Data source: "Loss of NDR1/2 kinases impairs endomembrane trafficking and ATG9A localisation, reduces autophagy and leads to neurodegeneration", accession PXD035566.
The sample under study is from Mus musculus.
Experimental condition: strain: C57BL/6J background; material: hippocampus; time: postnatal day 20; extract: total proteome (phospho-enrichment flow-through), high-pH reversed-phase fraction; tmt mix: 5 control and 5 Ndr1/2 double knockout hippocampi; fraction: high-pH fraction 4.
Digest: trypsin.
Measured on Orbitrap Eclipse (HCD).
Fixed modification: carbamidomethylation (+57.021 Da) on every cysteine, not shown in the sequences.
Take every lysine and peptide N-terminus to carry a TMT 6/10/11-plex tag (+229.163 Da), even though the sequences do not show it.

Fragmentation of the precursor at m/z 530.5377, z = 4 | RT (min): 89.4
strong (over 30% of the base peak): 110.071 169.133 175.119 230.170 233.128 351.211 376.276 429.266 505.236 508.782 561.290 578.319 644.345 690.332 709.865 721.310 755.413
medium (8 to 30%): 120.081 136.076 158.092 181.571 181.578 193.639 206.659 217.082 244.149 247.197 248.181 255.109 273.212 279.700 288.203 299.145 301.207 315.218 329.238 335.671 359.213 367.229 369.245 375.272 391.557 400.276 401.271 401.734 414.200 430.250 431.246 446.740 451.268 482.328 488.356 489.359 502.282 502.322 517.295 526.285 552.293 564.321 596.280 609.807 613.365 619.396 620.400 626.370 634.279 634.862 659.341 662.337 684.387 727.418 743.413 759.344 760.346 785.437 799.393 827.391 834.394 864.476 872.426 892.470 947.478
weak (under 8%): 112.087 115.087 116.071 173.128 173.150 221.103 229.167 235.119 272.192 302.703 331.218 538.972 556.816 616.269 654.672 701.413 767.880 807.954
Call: RLSDTVDRLLSESNER - near certain, 99%
Modified residues: only the fixed ones
Precursor mass error: -0.7 ppm
Intensity explained: 36%
Cleavages seen: 11 of 15
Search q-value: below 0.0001
Precursor neutral mass: 2118.122 Da
Order not shown by the fragments: L2-D4, S13-E15
Peak assignments: intact tag = 230.170, b4^2+ = 351.211, y1 = 175.119, y6 = 721.310, b8-NH3^2+ = 578.319, b7^2+ = 508.782, y4 = 505.236, y12^2+ = 709.865, y7 = 834.394, y9^2+ = 552.293, y11^2+ = 659.341, y5 = 634.279, b4-NH3 = 684.387, y8 = 947.478, b8^3+ = 391.557, y10^2+ = 609.807, b2-NH3 = 482.328, b6^2+ = 451.268, b9-NH3^2+ = 634.862, b5^2+ = 401.734, y1-NH3 = 158.092, b1^2+ = 193.639, p-NH3^4+ = 526.285, b5-NH3 = 785.437, y5-H2O = 616.269, R-NH3 immonium = 112.087, b12^3+ = 538.972, b4 = 701.413, b12^2+ = 807.954